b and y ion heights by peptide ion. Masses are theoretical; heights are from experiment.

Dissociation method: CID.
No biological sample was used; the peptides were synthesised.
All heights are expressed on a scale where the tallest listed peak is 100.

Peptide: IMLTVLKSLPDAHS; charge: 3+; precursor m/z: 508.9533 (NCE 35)
245.1318		15 [b2]
263.6164		7 [y5 2+]
314.1459		6 [y3]
358.2159		3 [b3]
400.2592		4 [b7 2+]
427.7220		4 [y8 2+]
429.1729		2 [y4]
443.7751		2 [b8 2+]
459.2636		5 [b4]
484.2640		6 [y9 2+]
500.3172		3 [b9 2+]
526.2256		36 [y5]
533.7982		4 [y10 2+]
558.3320		4 [b5]
584.3220		17 [y11 2+]
606.3571		2 [b11 2+]
639.3097		1 [y6]
640.8641		100 [y12 2+]
641.8756		94 [b12 2+]
671.4160		3 [b6]
706.3843		29 [y13 2+]
710.4050		3 [b13 2+]
726.3417		5 [y7]
799.5110		1 [b7]
854.4366		1 [y8]
886.5430		5 [b8]
967.5208		2 [y9]
999.6271		3 [b9]

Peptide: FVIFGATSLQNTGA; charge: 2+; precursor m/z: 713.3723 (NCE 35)
247.1441		23 [b2]
248.1241		11 [y3]
360.2282		43 [b3]
362.1670		17 [y4]
490.2256		49 [y5]
507.2966		29 [b4]
564.3181		17 [b5]
603.3097		49 [y6]
635.3552		97 [b6]
690.3417		100 [y7]
736.4028		40 [b7]
791.3893		83 [y8]
823.4349		20 [b8]
862.4265		11 [y9]
919.4479		60 [y10]
936.5189		40 [b9]
1064.5775		37 [b10]
1066.5164		80 [y11]
1178.6205		20 [b11]
1179.6005		14 [y12]
1279.6681		9 [b12]

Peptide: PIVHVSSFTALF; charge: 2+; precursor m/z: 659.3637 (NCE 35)
279.1703		11 [y2]
447.2714		2 [b4]
451.2551		3 [y4]
484.7636		6 [b9 2+]
520.2822		68 [b10 2+]
546.3398		10 [b5]
554.2953		4 [y10 2+]
576.8242		100 [b11 2+]
598.3235		2 [y5]
610.8373		7 [y11 2+]
633.3719		5 [b6]
720.4039		2 [b7]
772.3876		3 [y7]
867.4723		6 [b8]
871.4560		2 [y8]
968.5200		7 [b9]
1039.5571		45 [b10]
1107.5834		1 [y10]
1152.6411		5 [b11]

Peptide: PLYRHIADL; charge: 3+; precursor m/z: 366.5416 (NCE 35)
132.1019		4 [y1]
211.1441		2 [b2]
247.1288		6 [y2]
334.1874		4 [b5 2+]
390.7294		5 [b6 2+]
426.2480		23 [b7 2+]
444.2403		3 [y7 2+]
483.7614		100 [b8 2+]
500.7823		4 [y8 2+]
667.3674		1 [b5]

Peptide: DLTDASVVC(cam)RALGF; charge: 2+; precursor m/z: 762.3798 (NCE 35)
223.1077		2 [y2]
330.1660		2 [b3]
336.1918		5 [y3]
407.2289		2 [y4]
445.1929		2 [b4]
504.7684		1 [y9 2+]
516.2300		5 [b5]
559.2690		15 [b10 2+]
563.3300		9 [y5]
594.7875		87 [b11 2+]
597.8004		3 [y11 2+]
603.2620		5 [b6]
648.3243		4 [y12 2+]
651.3295		100 [b12 2+]
679.8403		44 [b13 2+]
702.3304		11 [b7]
704.8663		1 [y13 2+]
723.3607		20 [y6]
801.3989		7 [b8]
822.4291		21 [y7]
921.4975		6 [y8]
961.4295		7 [b9]
1008.5295		7 [y9]
1079.5667		2 [y10]
1117.5306		7 [b10]
1188.5677		28 [b11]
1194.5936		1 [y11]
1301.6519		11 [b12]